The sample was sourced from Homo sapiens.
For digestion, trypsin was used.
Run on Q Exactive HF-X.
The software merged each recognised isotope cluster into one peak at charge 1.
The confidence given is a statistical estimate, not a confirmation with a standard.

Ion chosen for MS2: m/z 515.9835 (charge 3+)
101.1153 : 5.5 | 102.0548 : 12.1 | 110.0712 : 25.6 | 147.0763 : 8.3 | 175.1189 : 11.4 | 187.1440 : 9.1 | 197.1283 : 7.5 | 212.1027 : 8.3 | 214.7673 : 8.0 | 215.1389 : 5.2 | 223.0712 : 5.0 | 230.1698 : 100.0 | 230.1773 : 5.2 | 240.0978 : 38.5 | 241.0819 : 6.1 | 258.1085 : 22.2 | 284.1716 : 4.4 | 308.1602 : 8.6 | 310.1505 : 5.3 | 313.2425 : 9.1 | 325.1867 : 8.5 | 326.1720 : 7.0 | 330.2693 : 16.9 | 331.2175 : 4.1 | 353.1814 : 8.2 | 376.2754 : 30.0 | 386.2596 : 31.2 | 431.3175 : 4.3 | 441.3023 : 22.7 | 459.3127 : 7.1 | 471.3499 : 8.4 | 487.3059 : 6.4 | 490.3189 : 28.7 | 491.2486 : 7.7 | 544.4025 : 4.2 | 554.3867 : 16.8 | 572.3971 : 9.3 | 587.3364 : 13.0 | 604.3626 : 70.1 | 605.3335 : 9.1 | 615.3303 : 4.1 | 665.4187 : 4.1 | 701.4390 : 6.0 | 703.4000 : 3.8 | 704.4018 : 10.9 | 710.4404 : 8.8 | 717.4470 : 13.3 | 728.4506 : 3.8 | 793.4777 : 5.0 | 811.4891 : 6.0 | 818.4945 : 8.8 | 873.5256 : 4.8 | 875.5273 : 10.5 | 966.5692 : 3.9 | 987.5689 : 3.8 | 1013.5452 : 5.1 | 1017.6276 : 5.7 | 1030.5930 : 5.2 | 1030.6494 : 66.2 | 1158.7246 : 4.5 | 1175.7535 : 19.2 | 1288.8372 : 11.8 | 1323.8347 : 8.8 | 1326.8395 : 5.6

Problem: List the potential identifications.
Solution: EQIK(+229.16)TLNNK(+229.16), firm, 99%

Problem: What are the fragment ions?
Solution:
376.2754,y1
490.3189,y2
604.3626,y3
717.4470,y4
818.4945,y5
1175.7535,y6
1288.8372,y7
258.1085,b2
728.4506,b4
587.3364,y3-NH3
1158.7246,y6-NH3
240.0978,b2-H2O
241.0819,b2-NH3
353.1814,b3-H2O
710.4404,b4-H2O
811.4891,b5-H2O
102.0548,a1
554.3867,internal IK(+229.16)T-H2O
572.3971,internal IK(+229.16)T
230.1698,whole tag

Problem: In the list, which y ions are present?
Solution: y1, y2, y3, y4, y5, y6 and y7.

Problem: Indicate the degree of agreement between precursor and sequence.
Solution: That is an error of -0.3 ppm, since the calculated m/z is 515.9837.